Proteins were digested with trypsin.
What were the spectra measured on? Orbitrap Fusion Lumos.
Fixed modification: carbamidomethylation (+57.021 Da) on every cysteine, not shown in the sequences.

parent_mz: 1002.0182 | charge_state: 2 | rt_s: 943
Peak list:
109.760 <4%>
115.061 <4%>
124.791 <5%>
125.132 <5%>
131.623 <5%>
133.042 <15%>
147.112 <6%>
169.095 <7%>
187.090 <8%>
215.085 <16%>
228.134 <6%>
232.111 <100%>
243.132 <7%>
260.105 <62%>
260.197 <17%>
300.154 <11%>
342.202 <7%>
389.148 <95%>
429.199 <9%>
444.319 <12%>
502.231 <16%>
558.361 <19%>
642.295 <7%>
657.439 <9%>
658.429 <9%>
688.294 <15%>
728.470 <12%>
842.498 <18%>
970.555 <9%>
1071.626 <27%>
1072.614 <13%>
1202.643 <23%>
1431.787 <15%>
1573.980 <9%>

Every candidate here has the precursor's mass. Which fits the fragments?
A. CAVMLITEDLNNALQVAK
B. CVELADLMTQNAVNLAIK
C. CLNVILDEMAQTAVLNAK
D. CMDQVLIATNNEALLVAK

CVELADLMTQNAVNLAIK (B). Matched ions (b and y): 3 for A, 14 for B, 1 for C and 2 for D.

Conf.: almost certain
Fragment matches: 133.042 a_1 | 147.112 y_1 | 228.134 int. NL | 232.111 a_2 | 243.132 int. EL | 260.105 b_2 | 260.197 y_2 | 300.154 int. LAD | 342.202 int. VEL | 389.148 b_3 | 429.199 int. ELAD | 444.319 y_4 | 502.231 b_4 | 558.361 y_5 | 657.439 y_6 | 688.294 b_6 | 728.470 y_7 | 842.498 y_8 | 970.555 y_9 | 1071.626 y_10 | 1202.643 y_11